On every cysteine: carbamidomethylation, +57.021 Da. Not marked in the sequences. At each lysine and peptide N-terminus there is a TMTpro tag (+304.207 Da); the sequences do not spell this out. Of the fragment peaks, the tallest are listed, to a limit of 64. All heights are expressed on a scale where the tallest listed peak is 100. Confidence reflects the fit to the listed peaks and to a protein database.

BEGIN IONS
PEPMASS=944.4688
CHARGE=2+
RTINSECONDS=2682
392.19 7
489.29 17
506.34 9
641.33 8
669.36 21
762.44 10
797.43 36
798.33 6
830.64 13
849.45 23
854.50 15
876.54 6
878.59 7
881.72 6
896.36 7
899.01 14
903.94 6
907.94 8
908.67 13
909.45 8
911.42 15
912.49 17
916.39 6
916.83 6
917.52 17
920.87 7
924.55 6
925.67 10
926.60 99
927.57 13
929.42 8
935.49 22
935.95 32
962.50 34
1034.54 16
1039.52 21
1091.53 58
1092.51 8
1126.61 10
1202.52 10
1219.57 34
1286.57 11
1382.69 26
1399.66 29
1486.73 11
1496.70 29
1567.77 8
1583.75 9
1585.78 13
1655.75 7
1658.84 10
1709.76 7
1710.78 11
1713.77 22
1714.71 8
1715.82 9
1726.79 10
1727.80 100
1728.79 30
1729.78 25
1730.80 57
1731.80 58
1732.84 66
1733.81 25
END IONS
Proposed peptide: SNYQGGQSCISVQR [near certain]
Elemental formula: C71[13C]7H127N23[15N]2O27S; Calculated monoisotopic mass: 1886.9229 Da; Precursor error: +0.1 ppm; Bonds covered: 13 of 13; Neutral mass: 1886.923 Da; Termini: one end was not made by the enzyme; Residues whose order the peaks leave open: none
Peak annotations:
ion	m/z
b1	392.19
y4 or b2-NH3	489.29
b2	506.34
a3	641.33
b3	669.36
y6	762.44
b4	797.43
b4 isotope	798.33
y7	849.45
b5	854.50
b6	911.42
prec-H2O++	935.95
y9	1034.54
b7	1039.52
y10	1091.53
y10 isotope	1092.51
b8	1126.61
y11-NH3	1202.52
y11	1219.57
b9	1286.57
y12	1382.69
b10	1399.66
b11	1486.73
y13	1496.70
b12-H2O	1567.77
b12	1585.78
b13	1713.77
b13 isotope	1714.71

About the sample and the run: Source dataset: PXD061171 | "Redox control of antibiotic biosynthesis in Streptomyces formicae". Species: Streptomyces formicae. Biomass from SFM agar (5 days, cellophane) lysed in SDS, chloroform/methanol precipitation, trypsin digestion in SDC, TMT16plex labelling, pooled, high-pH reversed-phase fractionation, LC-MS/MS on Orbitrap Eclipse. Recorded for this sample: material: whole-cell biomass; medium: SFM agar; time: 5 days growth. Protease used: trypsin. Peptides were fragmented with CID and the spectra were recorded on Orbitrap Eclipse. The fragment scans are low resolution (about ±0.5 m/z).